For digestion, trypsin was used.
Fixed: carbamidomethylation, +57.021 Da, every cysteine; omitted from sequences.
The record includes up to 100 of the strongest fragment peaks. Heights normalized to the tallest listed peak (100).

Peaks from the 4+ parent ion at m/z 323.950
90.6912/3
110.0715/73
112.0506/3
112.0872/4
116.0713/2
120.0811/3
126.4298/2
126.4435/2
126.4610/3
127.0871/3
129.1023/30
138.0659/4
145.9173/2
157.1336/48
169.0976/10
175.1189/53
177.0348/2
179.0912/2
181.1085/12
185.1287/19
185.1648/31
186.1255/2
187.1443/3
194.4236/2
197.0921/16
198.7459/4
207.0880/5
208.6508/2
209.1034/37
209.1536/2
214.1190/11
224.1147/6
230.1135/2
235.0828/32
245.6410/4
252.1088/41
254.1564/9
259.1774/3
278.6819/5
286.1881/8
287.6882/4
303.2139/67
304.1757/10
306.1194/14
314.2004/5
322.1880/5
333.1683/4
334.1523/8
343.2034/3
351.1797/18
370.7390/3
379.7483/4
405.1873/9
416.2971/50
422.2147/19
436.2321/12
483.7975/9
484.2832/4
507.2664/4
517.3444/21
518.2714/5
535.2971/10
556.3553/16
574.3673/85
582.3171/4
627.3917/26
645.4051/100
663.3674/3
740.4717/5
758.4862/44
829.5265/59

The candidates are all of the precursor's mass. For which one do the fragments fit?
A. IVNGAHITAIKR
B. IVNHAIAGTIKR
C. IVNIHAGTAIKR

Result: B, IVNHAIAGTIKR. Count the b and y ions that match: 5 for A, 14 for B and 6 for C.

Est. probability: 0.99
Assigned peaks: 645.4051 (y6), 574.3673 (y5), 110.0715 (immonium H), 303.2139 (y2), 829.5265 (y8), 175.1189 (y1), 416.2971 (y3), 157.1336 (int(AI-CO)), 758.4862 (y7), 252.1088 (int(NH)), 209.1034 (int(HA)), 185.1648 (a2), 627.3917 (y6-H2O), 517.3444 (y4), 185.1287 (int(AI)), 422.2147 (int(VNHA)), 351.1797 (int(VNH)), 556.3553 (y5-H2O), 436.2321 (int(NHAI)), 181.1085 (int(HA-CO)), 214.1190 (int(VN)), 535.2971 (b5), 483.7975 (y9^2), 286.1881 (y2-NH3), 224.1147 (int(NH-CO)), 518.2714 (b5-NH3), 740.4717 (y7-H2O), 314.2004 (y6-H2O^2), 278.6819 (y5-H2O^2), 322.1880 (int(HAI)), 287.6882 (y5^2), 112.0872 (immonium R-NH3), 379.7483 (y7^2), 370.7390 (y7-H2O^2), 259.1774 (y4^2), 230.1135 (int(AGT)), 186.1255 (int(VN-CO)), 208.6508 (y3^2)